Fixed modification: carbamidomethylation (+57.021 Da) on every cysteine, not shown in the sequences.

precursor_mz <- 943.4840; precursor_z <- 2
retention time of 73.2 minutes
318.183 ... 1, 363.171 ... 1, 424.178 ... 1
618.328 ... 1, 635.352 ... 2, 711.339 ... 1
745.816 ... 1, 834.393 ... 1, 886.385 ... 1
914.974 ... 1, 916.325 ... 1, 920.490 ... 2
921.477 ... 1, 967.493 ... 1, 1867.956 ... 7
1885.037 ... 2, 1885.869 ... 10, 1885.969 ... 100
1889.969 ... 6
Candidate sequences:
- KPYTEFTVGLDNLGFGK, 60%
- another sequence or form, 40%
Measured neutral mass: 1884.953 Da
Marked peaks: y6-NH3 (618.328), y6 (635.352), y9 (920.490), parent (1885.969)

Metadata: Source species: Flavobacterium johnsoniae. Digestion protease: trypsin. The mass spectrometer was timsTOF Pro.